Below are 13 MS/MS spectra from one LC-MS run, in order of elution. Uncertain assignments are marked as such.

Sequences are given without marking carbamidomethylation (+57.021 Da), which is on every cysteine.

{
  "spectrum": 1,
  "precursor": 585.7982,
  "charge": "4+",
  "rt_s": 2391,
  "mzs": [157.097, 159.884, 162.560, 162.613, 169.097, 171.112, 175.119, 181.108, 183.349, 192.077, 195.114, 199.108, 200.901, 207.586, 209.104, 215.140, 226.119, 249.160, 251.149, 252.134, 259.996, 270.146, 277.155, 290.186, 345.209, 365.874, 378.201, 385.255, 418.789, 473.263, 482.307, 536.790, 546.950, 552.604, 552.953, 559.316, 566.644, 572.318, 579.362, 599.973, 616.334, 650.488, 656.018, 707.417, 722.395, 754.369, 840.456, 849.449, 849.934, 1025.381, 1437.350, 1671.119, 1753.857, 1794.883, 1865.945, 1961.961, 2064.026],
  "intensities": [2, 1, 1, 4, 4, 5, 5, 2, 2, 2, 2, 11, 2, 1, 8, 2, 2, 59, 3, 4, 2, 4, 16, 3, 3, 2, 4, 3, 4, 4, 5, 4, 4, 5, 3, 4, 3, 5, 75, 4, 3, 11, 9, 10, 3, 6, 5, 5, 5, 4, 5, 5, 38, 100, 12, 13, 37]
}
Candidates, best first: {"YITPAPSAKTS[Phospho]PTTHQPPPIR": "65%", "YITPAPS[Phospho]AKTSPTTHQPPPIR": "15%", "YITPAPSAKT[Phospho]SPTTHQPPPIR": "10%"}
Same sequence; the site is what is uncertain.
Protein match: Dihydropyrimidinase-related protein 1 (crmp1, A0A6P6JJL6); Location: 616-636
Assigned peaks under the best match:
175.119  y1
385.255  y3
482.307  y4
579.362  y5
290.186  y5²⁺
707.417  y6
473.263  y8²⁺
572.318  y10²⁺
1794.883  y16
1865.945  y17
2064.026  y19
277.155  b2
378.201  b3
249.160  a2
169.097  int(PA)
171.112  int(TP-CO)
195.114  int(PP)
199.108  int(TP)
215.140  int(IT)
226.119  int(QP)
252.134  int(TPA-H2O)
270.146  int(TPA)

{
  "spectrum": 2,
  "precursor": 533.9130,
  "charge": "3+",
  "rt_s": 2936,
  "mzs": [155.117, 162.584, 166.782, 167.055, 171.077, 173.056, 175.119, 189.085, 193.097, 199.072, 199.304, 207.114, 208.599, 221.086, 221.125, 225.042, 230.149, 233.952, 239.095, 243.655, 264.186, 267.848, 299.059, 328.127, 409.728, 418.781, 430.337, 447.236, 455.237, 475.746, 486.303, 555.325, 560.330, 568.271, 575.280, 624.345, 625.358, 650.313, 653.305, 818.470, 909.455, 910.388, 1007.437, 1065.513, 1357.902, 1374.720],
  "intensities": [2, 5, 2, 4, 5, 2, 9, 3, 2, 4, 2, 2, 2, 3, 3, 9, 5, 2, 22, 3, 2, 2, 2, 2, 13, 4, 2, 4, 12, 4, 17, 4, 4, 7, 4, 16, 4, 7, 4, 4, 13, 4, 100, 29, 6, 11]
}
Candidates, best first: {"ESFTKPPCS[Phospho]PTLR": "99%"}
Modifications: phosphorylation on S9; Explained intensity: 51%; Protein match: Protein phosphatase 1 regulatory subunit 3E (LOC113061797, A0A6P6LRA4); Location: 70-82
Assigned peaks:
175.119  y1
486.303  y4
243.655  y4²⁺
653.305  y5
910.388  y7
1007.437  y8
568.271  y9²⁺
555.325  y5-H3PO4
909.455  y8-H3PO4
455.237  y8-H3PO4²⁺
199.072  b2-H2O
575.280  b5-H2O
189.085  a2
230.149  int(TK)

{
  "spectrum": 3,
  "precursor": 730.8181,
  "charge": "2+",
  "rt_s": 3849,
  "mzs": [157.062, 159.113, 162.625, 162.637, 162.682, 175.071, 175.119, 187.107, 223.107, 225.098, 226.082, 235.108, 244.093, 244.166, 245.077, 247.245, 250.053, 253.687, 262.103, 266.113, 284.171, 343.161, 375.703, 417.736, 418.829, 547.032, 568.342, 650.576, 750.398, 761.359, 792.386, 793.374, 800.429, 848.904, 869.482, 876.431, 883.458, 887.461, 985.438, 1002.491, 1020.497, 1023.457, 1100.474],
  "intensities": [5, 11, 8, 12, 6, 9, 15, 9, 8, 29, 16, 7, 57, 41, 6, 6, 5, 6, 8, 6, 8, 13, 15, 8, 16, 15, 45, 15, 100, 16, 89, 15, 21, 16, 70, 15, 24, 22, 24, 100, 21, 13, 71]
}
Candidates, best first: {"SSSVDSYS[Phospho]PNLPK": "98%"}
Modifications: phosphorylation on S8; Explained intensity: 42%; Protein match: LOW QUALITY PROTEIN: microtubule-associated protein 1A-like (LOC113106275, A0A6P6PRR7); Location: 1492-1504
Assigned peaks:
244.166  y2
568.342  y5
985.438  y8
1100.474  y9
175.071  b2
262.103  b3
800.429  y7-H3PO4
887.461  y8-H3PO4
1002.491  y9-H3PO4
157.062  b2-H2O
244.093  b3-H2O
343.161  b4-H2O
159.113  int(SV-CO)
187.107  int(SV)

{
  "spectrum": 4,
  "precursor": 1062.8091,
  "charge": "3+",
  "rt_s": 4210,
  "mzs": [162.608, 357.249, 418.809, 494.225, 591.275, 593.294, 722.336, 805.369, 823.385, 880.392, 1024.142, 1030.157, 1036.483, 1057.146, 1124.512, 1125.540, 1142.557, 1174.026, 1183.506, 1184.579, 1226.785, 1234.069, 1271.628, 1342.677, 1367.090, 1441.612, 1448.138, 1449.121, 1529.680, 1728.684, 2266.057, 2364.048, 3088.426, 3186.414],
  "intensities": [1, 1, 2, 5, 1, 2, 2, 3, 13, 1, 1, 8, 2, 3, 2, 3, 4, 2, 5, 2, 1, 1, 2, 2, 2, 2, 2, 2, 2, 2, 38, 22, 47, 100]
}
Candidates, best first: {"KYSDVETPPSATGYSYAEDSDSGVRS[Phospho]PLK": "60%", "KYSDVETPPSATGYSYAEDSDS[Phospho]GVRSPLK": "15%", "KYSDVETPPSATGYSYAEDS[Phospho]DSGVRSPLK": "15%"}
Same sequence; the site is what is uncertain.
Protein match: Alpha-adducin (LOC113080775, A0A6P6NI14); Location: 405-433
Assigned peaks under the best match:
357.249  y3
1125.540  y10
2364.048  y22
1448.138  y27²⁺
1529.680  y28²⁺
494.225  b4
593.294  b5
722.336  b6
823.385  b7
1271.628  y12-H3PO4
1036.483  y20-H3PO4²⁺
2266.057  y22-H3PO4
805.369  b7-H2O
1030.157  prec-H3PO4³⁺
1057.146  prec-NH3³⁺
3186.414  prec

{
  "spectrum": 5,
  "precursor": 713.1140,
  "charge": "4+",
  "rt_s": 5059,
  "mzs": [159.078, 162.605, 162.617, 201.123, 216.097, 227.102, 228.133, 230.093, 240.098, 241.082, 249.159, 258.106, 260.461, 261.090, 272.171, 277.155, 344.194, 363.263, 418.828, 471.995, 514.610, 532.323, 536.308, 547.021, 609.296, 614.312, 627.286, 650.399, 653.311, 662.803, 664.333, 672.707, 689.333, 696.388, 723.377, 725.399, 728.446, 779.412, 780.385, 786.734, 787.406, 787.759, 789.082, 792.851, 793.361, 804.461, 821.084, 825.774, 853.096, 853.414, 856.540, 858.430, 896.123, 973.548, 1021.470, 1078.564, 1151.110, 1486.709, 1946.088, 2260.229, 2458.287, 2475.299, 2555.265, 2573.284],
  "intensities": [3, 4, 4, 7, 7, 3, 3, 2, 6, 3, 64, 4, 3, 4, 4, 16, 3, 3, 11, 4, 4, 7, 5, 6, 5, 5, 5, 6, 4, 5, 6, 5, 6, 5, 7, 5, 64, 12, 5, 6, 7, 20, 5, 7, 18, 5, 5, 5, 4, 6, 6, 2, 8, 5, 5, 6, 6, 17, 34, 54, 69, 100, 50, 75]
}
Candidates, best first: {"YLNTSSAS[Phospho]PELREHLSQKPVFLPR": "50%", "YLNTSS[Phospho]ASPELREHLSQKPVFLPR": "20%", "YLNTS[Phospho]SASPELREHLSQKPVFLPR": "10%", "YLNT[Phospho]SSASPELREHLSQKPVFLPR": "5%"}
Same sequence; the site is what is uncertain.
Assigned peaks under the best match:
272.171  y2
532.323  y4
728.446  y6
856.540  y7
536.308  y13³⁺
1946.088  y16
973.548  y16²⁺
786.734  y20³⁺
2573.284  y22
858.430  y22³⁺
896.123  y23³⁺
277.155  b2
2260.229  y20-H3PO4
2475.299  y22-H3PO4
2555.265  y22-H2O
249.159  a2
201.123  int(LS)
216.097  int(NT)
227.102  int(PE)
228.133  int(LN)
344.194  int(SQK)

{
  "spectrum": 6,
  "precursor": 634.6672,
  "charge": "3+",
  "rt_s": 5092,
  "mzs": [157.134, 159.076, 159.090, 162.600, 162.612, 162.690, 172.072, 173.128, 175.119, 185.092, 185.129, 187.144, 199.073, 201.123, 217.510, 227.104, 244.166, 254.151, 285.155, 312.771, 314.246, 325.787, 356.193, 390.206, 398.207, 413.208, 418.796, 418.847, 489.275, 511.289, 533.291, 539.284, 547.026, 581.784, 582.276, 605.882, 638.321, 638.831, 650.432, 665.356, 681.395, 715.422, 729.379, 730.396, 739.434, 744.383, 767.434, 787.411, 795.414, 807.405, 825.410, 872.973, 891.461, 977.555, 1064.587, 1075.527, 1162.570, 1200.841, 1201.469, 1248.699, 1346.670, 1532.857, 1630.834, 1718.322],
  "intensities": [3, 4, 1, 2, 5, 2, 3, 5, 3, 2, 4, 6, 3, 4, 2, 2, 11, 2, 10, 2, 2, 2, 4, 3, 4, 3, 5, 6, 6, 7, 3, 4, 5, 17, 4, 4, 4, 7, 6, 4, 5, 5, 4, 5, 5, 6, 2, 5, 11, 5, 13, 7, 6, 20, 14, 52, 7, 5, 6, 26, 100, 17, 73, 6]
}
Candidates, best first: {"ASIGNIALSPSPLRNS[Phospho]PK": "90%", "ASIGNIALSPS[Phospho]PLRNSPK": "10%"}
Same sequence; the site is what is uncertain.
Modifications: phosphorylation on S16; Explained intensity: 72%; Protein match: SH3-containing GRB2-like protein 3-interacting protein 1 isoform X1 (LOC113050569, A0A6P6KB16); Location: 128-145
Assigned peaks under the best match:
244.166  y2
891.461  y7
1075.527  y9
1162.570  y10
581.784  y10²⁺
638.321  y11²⁺
1346.670  y12
730.396  y13²⁺
787.411  y14²⁺
1630.834  y15
159.076  b2
977.555  y9-H3PO4
489.275  y9-H3PO4²⁺
1064.587  y10-H3PO4
1248.699  y12-H3PO4
681.395  y13-H3PO4²⁺
1532.857  y15-H3PO4
807.405  y15-NH3²⁺
254.151  b3-H2O
539.284  b6-NH3
157.134  int(IA-CO)
172.072  int(GN)
173.128  int(SI-CO)
185.092  int(SP)
185.129  int(IA)
201.123  int(SI)
285.155  int(IGN)
356.193  int(GNIA)

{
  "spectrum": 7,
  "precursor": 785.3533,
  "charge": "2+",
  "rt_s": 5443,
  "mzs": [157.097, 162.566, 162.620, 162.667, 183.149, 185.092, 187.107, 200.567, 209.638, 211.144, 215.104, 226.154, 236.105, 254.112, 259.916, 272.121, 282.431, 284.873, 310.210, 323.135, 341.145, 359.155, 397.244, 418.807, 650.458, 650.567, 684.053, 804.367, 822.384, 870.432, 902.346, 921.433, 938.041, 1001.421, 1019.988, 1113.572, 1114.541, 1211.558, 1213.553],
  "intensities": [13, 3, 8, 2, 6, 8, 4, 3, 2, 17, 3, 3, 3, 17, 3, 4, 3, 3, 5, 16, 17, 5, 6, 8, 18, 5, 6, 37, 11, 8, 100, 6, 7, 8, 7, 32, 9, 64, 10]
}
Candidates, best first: {"SPSSPIVPSCFS[Phospho]PK": "80%", "SPSSPIVPS[Phospho]CFSPK": "5%"}
Same sequence; the site is what is uncertain.
Protein match: Microtubule-associated protein 1B (LOC113076140, A0A6P6N644); Location: 1600-1613
Assigned peaks under the best match:
902.346  y7
1001.421  y8
1211.558  y10
185.092  b2
272.121  b3
359.155  b4
226.154  y2-H2O
804.367  y7-H3PO4
1113.572  y10-H3PO4
254.112  b3-H2O
341.145  b4-H2O
157.097  a2
183.149  int(PI-CO)
211.144  int(PI)
310.210  int(PIV)
397.244  int(SPIV)

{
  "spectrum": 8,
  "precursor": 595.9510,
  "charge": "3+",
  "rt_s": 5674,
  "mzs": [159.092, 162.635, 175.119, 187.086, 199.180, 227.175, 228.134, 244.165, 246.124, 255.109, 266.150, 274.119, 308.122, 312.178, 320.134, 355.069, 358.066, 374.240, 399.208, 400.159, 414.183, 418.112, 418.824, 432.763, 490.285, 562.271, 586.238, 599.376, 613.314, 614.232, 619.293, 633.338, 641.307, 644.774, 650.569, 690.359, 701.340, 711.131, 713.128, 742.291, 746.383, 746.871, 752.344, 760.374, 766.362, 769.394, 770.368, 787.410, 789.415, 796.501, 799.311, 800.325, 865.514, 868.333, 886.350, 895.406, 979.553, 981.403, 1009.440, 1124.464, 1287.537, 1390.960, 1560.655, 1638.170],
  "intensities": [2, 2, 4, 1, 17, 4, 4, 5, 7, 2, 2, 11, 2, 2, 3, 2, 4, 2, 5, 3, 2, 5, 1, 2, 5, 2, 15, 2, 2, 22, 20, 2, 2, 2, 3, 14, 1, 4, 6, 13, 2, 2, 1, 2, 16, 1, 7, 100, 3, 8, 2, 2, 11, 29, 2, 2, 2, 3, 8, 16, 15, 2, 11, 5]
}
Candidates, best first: {"[Acetyl]-AHS[Phospho]PVQGSLPGMQNLK": "99%"}
Modifications: acetylation on the N-terminus and phosphorylation on S3; Explained intensity: 49%
Assigned peaks:
374.240  y3
633.338  y5
690.359  y6
787.410  y7
418.112  b3
614.232  b5
742.291  b6
799.311  b7
400.159  b7²⁺
886.350  b8
320.134  b3-H3PO4
701.340  b7-H3PO4
868.333  b8-H2O
586.238  a5
228.134  int(VQ)
399.208  int(LPGM)
414.183  int(PGMQ)
641.307  int(PGMQNL)

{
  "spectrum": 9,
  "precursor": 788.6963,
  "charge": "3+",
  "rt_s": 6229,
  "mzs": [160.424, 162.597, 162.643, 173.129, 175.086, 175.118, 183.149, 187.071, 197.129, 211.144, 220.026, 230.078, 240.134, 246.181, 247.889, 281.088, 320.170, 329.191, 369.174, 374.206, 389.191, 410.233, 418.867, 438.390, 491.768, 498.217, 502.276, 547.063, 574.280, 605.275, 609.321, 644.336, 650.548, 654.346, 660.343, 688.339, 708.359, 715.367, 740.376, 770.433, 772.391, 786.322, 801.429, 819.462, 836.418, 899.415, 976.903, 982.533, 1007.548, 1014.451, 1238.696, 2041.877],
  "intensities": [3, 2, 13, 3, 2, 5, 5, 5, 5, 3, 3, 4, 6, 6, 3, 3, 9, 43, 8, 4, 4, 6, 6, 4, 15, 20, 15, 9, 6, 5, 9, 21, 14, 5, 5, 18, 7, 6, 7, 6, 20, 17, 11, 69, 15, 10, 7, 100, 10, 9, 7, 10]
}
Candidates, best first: {"RYS[Phospho]IGEIDNNDSTPLYAEVK": "90%"}
Modifications: phosphorylation on S3; Explained intensity: 32%; Protein match: FERM and PDZ domain-containing protein 3-like isoform X1 (LOC113113411, A0A6P6QSQ7); Location: 1350-1369
Assigned peaks:
246.181  y2
609.321  y5
819.462  y7
410.233  y7²⁺
1007.548  y9
320.170  b2
786.322  b6
899.415  b7
1014.451  y18-NH3²⁺
389.191  b3-H3PO4
502.276  b4-H3PO4
688.339  b6-H3PO4
801.429  b7-H3PO4
374.206  int(PLY)

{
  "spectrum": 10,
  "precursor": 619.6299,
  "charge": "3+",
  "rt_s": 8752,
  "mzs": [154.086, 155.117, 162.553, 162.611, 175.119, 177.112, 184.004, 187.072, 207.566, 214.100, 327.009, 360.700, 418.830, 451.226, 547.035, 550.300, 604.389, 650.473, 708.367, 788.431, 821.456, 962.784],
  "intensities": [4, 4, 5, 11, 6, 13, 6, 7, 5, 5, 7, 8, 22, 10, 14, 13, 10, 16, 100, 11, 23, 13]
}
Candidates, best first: {"ADAVS[Phospho]PTVSQLSAVFER": "70%", "ADAVSPTVS[Phospho]QLSAVFER": "10%", "ADAVSPT[Phospho]VSQLSAVFER": "10%"}
Same sequence; the site is what is uncertain.
Assigned peaks under the best match:
175.119  y1
451.226  y3
550.300  y4
708.367  y6
821.456  y7
187.072  b2

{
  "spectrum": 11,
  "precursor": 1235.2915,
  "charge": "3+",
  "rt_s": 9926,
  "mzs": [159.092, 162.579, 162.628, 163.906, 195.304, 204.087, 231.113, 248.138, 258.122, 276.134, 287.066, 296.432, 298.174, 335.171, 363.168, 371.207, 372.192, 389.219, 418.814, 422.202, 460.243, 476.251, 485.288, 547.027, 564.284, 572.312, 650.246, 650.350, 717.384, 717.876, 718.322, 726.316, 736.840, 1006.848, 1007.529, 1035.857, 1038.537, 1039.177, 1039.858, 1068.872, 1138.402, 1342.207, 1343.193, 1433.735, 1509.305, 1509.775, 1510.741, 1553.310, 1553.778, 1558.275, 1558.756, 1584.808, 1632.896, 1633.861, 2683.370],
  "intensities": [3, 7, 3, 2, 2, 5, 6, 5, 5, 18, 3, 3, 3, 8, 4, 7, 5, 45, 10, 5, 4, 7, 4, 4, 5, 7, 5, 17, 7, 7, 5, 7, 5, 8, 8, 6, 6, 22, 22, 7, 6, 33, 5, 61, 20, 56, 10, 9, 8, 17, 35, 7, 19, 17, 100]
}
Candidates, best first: {"QFLISPPAS[Phospho]PPVGWAQSLDAKPGINFDLLCAVSK": "60%", "something else": "40%"}
Assigned peaks:
564.284  y5
1433.735  y13
717.384  y13²⁺
1632.896  y15
1038.537  y19²⁺
2683.370  y25
1342.207  y25²⁺
1558.275  y29²⁺
276.134  b2
389.219  b3
1509.305  y29-H3PO4²⁺
258.122  b2-H2O
371.207  b3-H2O
372.192  b3-NH3
572.312  b5-NH3
248.138  a2
298.174  int(ISP)
159.092  immonium W

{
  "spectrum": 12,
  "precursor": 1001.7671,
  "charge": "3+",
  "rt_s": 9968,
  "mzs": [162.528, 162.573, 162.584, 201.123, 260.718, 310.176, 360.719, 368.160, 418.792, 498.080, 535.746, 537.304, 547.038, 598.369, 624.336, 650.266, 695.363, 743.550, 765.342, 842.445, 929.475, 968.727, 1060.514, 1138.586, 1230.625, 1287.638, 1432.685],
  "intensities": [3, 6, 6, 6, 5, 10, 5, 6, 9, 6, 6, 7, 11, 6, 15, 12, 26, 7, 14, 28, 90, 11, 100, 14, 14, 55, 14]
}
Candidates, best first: {"NSS[Phospho]PNSTISNNSNDGFGGLMSFASNLYK": "45%", "NS[Phospho]SPNSTISNNSNDGFGGLMSFASNLYK": "10%", "NSSPNS[Phospho]TISNNSNDGFGGLMSFASNLYK": "10%", "NSSPNSTIS[Phospho]NNSNDGFGGLMSFASNLYK": "10%", "something else": "25%"}
Same sequence; the site is what is uncertain.
Assigned peaks under the best match:
310.176  y2
537.304  y4
624.336  y5
695.363  y6
842.445  y7
929.475  y8
1060.514  y9
1230.625  y11
1287.638  y12
368.160  b4-H3PO4
201.123  int(IS)

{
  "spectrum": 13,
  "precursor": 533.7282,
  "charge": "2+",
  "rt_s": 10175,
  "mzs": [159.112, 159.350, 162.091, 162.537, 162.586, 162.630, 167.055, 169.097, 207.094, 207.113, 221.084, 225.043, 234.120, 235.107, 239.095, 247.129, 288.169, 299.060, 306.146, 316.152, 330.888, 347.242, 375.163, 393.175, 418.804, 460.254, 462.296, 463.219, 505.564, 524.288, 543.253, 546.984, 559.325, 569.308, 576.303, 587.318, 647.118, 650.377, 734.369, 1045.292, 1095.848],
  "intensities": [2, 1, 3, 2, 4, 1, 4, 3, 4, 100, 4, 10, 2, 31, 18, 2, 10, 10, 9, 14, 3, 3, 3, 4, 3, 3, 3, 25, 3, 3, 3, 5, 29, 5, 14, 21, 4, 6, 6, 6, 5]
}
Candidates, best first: {"SFASLFS[Phospho]VE": "99%"}
Modifications: phosphorylation on S7; Explained intensity: 53%
Assigned peaks:
247.129  y2
235.107  b2
306.146  b3
393.175  b4
316.152  y3-H3PO4
463.219  y4-H3PO4
576.303  y5-H3PO4
734.369  y7-H3PO4
375.163  b4-H2O
207.113  a2

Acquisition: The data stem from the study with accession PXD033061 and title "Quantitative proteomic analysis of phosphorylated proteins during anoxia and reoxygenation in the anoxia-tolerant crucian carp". The sample analysed here came from Carassius carassius. Sample details: material: brain; extract: phosphopeptides (TiO2 enrichment). Digestion: trypsin. Run on Q Exactive.